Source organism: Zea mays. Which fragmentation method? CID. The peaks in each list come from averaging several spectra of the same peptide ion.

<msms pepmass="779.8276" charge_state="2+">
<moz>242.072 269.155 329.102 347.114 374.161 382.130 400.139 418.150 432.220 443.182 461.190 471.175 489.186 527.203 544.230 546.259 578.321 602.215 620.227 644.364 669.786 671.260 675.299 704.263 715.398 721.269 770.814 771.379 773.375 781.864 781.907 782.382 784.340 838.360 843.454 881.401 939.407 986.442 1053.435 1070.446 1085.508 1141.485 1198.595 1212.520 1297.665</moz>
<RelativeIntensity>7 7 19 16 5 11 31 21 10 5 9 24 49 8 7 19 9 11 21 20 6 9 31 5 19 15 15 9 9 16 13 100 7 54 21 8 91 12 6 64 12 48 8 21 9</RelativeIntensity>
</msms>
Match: DSGSAAMTYENYLH
Confidence: firm
Formula: C66H95N17O25S; Theoretical neutral mass: 1557.6406 Da; Explained intensity: 64%
Fragment matches: 242.072 -> b3-H2O, 269.155 -> y2, 329.102 -> b4-H2O, 347.114 -> b4, 400.139 -> b5-H2O, 418.150 -> b5, 432.220 -> y3, 461.190 -> a6, 471.175 -> b6-H2O, 489.186 -> b6, 546.259 -> y4, 602.215 -> b7-H2O, 620.227 -> b7, 669.786 -> y12-H2O^2, 675.299 -> y5, 721.269 -> b8, 770.814 -> parent-H2O^2, 838.360 -> y6, 939.407 -> y7, 1070.446 -> y8, 1141.485 -> y9, 1212.520 -> y10